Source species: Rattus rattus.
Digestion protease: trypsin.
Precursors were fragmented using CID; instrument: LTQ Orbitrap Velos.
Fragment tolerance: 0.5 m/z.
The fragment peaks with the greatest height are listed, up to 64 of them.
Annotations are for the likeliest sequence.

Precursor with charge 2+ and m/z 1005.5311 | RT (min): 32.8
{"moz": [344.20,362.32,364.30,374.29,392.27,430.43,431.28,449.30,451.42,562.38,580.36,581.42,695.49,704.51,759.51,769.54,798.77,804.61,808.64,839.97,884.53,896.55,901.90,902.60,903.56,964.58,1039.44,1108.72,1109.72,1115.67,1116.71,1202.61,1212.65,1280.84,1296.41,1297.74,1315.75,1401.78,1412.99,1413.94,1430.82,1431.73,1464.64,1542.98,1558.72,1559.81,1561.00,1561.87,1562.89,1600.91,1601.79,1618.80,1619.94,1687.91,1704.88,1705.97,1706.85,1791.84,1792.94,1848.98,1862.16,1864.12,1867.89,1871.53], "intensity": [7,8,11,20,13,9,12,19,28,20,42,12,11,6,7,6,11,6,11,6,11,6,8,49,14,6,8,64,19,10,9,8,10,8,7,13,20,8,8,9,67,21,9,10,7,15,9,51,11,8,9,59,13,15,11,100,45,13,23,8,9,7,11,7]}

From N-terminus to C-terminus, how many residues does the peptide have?
It has 14 residues.

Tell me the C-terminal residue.
Lysine [K].

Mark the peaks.
451.42: y1 +K(itraq8), 580.36: y2 +E, 695.49: y3 +D, 808.64: y4 +L, 1108.72: y7 +VNS, 1280.84: y9 +GD, 1561.87: y12 +PPS, 1618.80: y13 +G, 392.27: b1 +(itraq8)-S, 449.30: b2 +G, 902.60: b7, 1115.67: b9 +VN, 1202.61: b10 +S, 1315.75: b11 +L, 1430.82: b12 +D, 1559.81: b13 +E, 562.38: y2-H2O, 1600.91: y13-H2O, 1601.79: y13-NH3, 431.28: b2-H2O, 769.54: b6-H2O, 884.53: b7-H2O, 1297.74: b11-H2O, 364.30: a1, 759.51: a6, 581.42: y2 isotope, 903.56: b7 isotope, 1109.72: y7 isotope, 1116.71: b9 isotope, 1431.73: b12 isotope, 1561.00: b13 isotope, 1562.89: y12 isotope, 1619.94: y13 isotope

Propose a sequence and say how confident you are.
(itraq8)-SGPPSGDVNSLDEK(itraq8) (high, 99%)

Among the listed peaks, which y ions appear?
y1, y2, y3, y4, y7, y9, y12 and y13.